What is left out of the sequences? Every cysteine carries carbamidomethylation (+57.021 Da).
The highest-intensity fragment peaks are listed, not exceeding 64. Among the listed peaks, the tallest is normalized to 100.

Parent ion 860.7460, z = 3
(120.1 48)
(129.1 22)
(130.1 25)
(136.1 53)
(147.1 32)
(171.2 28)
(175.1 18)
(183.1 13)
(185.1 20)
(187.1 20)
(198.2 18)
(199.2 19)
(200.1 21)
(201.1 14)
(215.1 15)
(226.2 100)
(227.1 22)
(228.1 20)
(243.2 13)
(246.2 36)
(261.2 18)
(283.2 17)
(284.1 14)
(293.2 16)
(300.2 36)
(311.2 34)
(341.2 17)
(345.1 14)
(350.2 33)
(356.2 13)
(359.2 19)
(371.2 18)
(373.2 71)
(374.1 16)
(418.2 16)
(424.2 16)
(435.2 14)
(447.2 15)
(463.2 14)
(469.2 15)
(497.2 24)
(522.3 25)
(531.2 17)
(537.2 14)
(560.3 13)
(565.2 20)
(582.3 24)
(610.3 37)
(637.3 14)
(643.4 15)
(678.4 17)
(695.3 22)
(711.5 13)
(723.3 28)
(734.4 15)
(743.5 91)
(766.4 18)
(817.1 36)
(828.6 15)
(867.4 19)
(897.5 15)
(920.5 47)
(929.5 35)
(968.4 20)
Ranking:
1) LGEYFLPQFPTGDM[Oxidation]TTEDYLVK, probability 99%
Calculated mass: 2579.2142 Da
Precursor mass error: +0.8 ppm
Stretches of unproven order: L1-G2, P7-Q8, P10-M14
Fragment ions: y13++ 743.5 | Imm-Y 136.1 | Imm-F 120.1 | b5 610.3 | y2 246.2 | b3 300.2 | y14++ 817.1 | y16++ 929.5 | y1 147.1 | b6 723.3 | b2 171.2 | y4 522.3 | a5 582.3 | y12++ or a6 695.3 | y1-H2O 129.1 | y8 968.4 | y3 359.2 | y7 867.4 | y6 766.4 | y3-H2O 341.2 | y5 637.3 | a4 435.2 | b4 463.2

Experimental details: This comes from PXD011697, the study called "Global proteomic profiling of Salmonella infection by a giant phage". The sample originates from Salmonella phage SPN3US. Sample conditions: material: cells; medium: M9CA medium with glucose. The proteins had been digested by trypsin. The instrument was Orbitrap Fusion Lumos. Expect fragment mass errors of up to 0.5 m/z.